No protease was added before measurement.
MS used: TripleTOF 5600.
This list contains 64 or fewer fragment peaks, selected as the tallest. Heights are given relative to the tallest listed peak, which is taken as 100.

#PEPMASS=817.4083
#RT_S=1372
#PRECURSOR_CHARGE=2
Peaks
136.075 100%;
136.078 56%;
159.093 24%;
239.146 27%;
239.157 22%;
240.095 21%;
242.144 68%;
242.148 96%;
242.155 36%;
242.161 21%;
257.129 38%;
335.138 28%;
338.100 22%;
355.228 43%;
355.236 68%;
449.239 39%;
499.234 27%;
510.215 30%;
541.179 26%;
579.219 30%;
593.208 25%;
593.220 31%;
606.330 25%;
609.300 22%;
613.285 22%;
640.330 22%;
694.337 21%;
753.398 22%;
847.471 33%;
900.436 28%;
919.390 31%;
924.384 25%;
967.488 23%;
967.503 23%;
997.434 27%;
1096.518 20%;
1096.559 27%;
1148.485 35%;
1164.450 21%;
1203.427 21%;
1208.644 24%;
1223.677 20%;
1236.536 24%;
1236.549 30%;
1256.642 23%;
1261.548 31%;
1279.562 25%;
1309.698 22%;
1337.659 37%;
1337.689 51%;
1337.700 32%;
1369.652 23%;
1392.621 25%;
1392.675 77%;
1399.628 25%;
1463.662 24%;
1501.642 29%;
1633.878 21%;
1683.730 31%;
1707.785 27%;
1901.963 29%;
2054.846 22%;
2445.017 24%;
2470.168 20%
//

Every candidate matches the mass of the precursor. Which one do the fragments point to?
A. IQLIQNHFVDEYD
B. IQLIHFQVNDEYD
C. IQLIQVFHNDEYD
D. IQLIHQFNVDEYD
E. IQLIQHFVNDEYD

A, which is IQLIQNHFVDEYD.

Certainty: very strong
Annotation:
- Imm-Y, 136.075
- b2+, 242.148
- b3+, 355.236
- internal-HFVD, 499.234
- y4+, 541.179
- b7+, 847.471
- y7+, 924.384
- y9-H2O+, 1148.485
- b10+, 1208.644
- y10-H2O+, 1261.548
- y10+, 1279.562
- a11+, 1309.698
- b11+, 1337.689
- y11+, 1392.621